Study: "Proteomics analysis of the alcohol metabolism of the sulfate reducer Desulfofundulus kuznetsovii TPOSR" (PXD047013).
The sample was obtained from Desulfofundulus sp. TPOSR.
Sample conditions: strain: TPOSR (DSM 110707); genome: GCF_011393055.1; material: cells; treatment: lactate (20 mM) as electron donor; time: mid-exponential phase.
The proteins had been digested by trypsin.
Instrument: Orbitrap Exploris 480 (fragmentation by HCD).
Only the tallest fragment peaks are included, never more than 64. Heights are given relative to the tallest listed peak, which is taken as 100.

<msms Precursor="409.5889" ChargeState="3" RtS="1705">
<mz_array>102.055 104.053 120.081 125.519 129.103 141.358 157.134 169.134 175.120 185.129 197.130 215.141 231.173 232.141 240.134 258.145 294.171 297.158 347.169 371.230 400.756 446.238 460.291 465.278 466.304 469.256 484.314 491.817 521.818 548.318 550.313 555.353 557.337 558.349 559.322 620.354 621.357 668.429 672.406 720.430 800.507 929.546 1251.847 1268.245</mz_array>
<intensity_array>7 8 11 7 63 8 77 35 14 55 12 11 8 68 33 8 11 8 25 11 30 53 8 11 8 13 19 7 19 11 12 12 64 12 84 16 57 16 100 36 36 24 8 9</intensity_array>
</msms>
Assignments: 102.06 = immonium E; 157.13 = a2; 175.12 = y1; 185.13 = b2; 232.14 = y2; 240.13 = EK-H2O internal; 258.15 = EK internal; 347.17 = y3; 371.23 = LEK internal; 400.76 = y7++; 446.24 = y4; 465.28 = y8++; 484.31 = LEKL internal; 521.82 = y9++; 555.35 = b5; 557.34 = y10++; 559.32 = y5; 672.41 = y6; 800.51 = y7; 929.55 = y8
ID: IALEKLIVDGR
Reliability: 99%
Other contenders: none in contention
Calculated monoisotopic mass: 1225.7394 Da
Precursor error: +4.4 ppm
Explained intensity: 66%
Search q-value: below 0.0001
Measured neutral mass: 1225.745 Da
Stretches of unproven order: none